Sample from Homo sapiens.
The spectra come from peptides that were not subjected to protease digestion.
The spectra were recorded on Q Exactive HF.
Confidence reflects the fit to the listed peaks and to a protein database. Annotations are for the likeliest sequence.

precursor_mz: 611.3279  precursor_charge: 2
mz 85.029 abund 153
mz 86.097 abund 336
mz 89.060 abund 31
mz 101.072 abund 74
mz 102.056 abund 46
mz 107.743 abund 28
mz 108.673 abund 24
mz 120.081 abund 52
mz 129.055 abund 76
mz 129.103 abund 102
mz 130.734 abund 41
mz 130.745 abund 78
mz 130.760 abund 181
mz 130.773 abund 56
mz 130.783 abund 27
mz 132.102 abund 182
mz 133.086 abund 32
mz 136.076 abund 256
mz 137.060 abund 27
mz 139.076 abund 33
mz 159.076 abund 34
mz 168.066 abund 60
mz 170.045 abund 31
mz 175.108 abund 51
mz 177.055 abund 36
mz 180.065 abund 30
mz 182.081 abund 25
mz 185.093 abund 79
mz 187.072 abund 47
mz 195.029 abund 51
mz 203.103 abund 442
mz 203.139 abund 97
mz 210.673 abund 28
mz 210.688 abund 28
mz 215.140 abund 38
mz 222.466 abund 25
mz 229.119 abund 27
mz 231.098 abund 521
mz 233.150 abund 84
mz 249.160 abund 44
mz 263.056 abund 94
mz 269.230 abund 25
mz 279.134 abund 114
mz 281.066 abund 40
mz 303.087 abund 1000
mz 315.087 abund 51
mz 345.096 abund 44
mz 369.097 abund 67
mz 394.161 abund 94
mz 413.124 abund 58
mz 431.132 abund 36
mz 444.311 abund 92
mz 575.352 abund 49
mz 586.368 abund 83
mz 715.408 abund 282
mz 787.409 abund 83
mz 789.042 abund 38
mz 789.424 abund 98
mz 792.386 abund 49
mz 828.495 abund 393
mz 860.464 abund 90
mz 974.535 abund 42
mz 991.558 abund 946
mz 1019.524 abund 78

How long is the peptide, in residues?
It contains 10 residues.

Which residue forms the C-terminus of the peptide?
L/I (leucine or isoleucine).

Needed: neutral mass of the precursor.
The value is 1220.641 Da, the product of (m/z − 1.00728) and 2.

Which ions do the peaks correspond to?
* 132.102 = y1
* 203.139 = y2
* 586.368 = y5
* 715.408 = y6
* 828.495 = y7
* 991.558 = y8
* 231.098 = b2
* 394.161 = b3
* 792.386 = b6
* 1019.524 = b8
* 974.535 = y8-NH3
* 203.103 = a2
* 86.097 = imm. L/I
* 101.072 = imm. Q
* 102.056 = imm. E
* 136.076 = imm. Y

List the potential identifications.
1. TEYLERVQAL - confident, 99%

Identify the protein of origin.
Calpain-7 (CAPN7, Q9Y6W3), residues 58 to 67.

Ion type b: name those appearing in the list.
b2, b3, b6 and b8.

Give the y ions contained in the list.
y1, y2, y5, y6, y7 and y8.